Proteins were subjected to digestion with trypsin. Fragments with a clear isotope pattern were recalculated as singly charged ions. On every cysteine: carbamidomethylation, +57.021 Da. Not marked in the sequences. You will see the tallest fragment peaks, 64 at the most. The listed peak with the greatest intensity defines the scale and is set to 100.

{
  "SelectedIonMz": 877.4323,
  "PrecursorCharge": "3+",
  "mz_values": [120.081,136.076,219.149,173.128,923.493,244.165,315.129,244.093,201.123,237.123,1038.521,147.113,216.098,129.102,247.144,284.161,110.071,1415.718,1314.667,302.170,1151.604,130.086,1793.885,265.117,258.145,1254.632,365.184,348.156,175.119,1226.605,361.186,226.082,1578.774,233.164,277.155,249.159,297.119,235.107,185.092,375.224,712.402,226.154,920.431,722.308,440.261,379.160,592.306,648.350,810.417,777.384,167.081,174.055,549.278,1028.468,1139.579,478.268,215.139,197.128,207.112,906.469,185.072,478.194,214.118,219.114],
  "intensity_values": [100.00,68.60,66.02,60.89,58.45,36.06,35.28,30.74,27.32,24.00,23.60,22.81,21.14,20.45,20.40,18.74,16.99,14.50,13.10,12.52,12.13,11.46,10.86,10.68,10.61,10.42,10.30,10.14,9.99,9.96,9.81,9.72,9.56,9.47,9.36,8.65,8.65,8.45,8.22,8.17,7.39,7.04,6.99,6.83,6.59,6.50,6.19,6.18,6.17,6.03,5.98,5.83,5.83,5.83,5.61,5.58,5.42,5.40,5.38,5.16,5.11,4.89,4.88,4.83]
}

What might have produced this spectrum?
FVNEAYLSQYTYLDPNHSIVEK
Certainty: very high, 99%

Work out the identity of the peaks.
110.071 immonium H, 120.081 immonium F, 129.102 y1-18, 130.086 y1-17, 136.076 immonium Y, 147.113 y1, 173.128 LS-28 internal, 201.123 LS internal, 207.112 AY-28 internal, 214.118 VN internal, 216.098 SQ internal, 219.149 a2, 226.082 NE-18 internal, 235.107 AY internal, 237.123 YT-28 internal, 244.093 NE internal, 247.144 b2, 249.159 YL-28 internal, 258.145 y2-18, 265.117 YT internal, 277.155 YL internal, 297.119 NEA-18 internal, 315.129 NEA internal, 361.186 b3, 375.224 y3, 379.160 SQY internal, 478.194 NEAY internal, 549.278 PNHSI internal, 648.350 PNHSIV internal, 712.402 y6, 906.469 y8-17, 923.493 y8, 1028.468 b17(2+), 1038.521 y9, 1151.604 y10, 1314.667 y11, 1415.718 y12, 1578.774 y13